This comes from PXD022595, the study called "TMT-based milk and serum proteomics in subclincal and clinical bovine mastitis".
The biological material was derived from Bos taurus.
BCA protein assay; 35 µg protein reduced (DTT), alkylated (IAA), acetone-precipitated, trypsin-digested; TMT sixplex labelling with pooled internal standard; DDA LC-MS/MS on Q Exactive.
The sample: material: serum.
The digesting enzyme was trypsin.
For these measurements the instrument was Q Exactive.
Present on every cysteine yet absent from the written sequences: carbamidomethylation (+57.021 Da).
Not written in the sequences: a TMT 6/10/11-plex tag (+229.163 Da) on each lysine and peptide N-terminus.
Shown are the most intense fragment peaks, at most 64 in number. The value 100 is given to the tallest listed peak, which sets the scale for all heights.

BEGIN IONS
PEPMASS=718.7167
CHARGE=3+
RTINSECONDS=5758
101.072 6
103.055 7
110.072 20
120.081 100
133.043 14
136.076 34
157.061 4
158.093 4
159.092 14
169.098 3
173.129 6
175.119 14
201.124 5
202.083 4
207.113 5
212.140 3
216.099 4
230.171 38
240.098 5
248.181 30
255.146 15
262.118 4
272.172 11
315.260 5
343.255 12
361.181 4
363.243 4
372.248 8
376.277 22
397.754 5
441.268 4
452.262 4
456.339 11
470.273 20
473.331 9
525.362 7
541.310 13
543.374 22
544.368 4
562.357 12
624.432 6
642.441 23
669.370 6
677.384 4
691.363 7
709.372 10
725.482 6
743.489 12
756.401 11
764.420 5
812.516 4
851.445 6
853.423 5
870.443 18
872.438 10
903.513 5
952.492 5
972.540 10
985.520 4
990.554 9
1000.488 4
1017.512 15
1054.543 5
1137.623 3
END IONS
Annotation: immonium F (120.081); tag ion (230.171); b4 (642.441); b3 (543.374); y4 (470.273); y8 (870.443); y2-NH3 (255.146); y9 (1017.512); immonium C(cam) (133.043); y1 (175.119); y5 (541.310); b1 (343.255); b5 (743.489); y2 (272.172); y7 (756.401); b2 (456.339); b7-H2O (972.540); b7 (990.554); b3-H2O (525.362); immonium Q (101.072); y6 (669.370); b4-H2O (624.432); int. IS-CO (173.129); b5-H2O (725.482); a1 (315.260); y8-NH3 (853.423); b6 (903.513); int. IS (201.124); y4-H2O (452.262); y9-NH3 (1000.488); y1-NH3 (158.093); int. FN (262.118); int. SQ (216.099); int. NS (202.083); b8 (1137.623); int. AP (169.098)
Best hit: IISVTCSFFNSQAPTPR, 0.99
Mods: only the fixed ones
Chemical formula: C93[13C]4H153N24[15N]O28S
Calculated monoisotopic mass: 2153.1142 Da
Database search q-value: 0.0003
Species: Bos taurus
Precursor neutral mass: 2153.128 Da
Residues the ladder does not order: P14-T15